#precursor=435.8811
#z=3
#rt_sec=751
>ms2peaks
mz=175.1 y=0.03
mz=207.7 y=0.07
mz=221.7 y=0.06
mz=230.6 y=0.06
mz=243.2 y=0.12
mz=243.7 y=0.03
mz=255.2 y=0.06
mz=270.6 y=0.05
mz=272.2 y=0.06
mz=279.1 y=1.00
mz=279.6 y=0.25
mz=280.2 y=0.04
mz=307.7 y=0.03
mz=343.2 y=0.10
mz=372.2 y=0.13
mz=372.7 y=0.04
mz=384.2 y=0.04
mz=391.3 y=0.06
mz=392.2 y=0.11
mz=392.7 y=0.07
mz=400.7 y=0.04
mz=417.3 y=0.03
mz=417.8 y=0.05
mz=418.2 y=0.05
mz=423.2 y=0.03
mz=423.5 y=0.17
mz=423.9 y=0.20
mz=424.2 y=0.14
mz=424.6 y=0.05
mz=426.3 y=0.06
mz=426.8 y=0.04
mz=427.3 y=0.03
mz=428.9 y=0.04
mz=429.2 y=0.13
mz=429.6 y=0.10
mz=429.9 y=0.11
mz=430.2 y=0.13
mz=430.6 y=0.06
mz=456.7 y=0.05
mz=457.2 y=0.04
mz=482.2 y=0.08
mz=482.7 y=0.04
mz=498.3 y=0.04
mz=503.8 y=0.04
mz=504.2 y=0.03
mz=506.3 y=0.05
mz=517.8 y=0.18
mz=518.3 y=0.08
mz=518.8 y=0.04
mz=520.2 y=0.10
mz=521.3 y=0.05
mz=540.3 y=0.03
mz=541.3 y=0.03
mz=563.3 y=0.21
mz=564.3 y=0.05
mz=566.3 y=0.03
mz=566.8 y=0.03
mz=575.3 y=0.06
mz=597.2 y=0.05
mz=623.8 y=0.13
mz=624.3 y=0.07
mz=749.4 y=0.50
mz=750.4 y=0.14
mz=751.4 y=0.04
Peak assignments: y1 +R 175.1, y2 +P 272.2, y3 +A 343.2, y4 +Y 506.3, y5 +G 563.3, y7 +GE 749.4, b4 2+ 279.1, b6 2+ +GE 372.2, b8 2+ +GY 482.2, b9 2+ +A 517.8, y8-H2O 2+ 423.9, precursor-H2O 3+ 430.2, y5 isotope 564.3, y7 isotope 750.4
Best candidate: RREDGEGYAPR 0.99
PTMs: none; Chemical formula: C53H84N20O19; Calculated mass: 1304.6222 Da; Mass error: -0.5 ppm; Explained intensity: 47%; Backbone bonds with an ion: 6 of 10; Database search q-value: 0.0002; Protein: Helicase (Blon_1866, B7GTN1); Species: Bifidobacterium longum; Neutral mass: 1304.621 Da; Residues the ladder does not order: R1-D4, G5-E6

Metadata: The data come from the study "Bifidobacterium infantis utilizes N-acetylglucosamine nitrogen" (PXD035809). Species listed for the study: Bifidobacterium longum subsp. infantis and Bifidobacterium longum subsp. infantis ATCC 15697 = JCM 1222 = DSM 20088. Proteins were cut into peptides with trypsin. Note that the instrument was Orbitrap Fusion. Fragment m/z values are accurate only to about 0.5.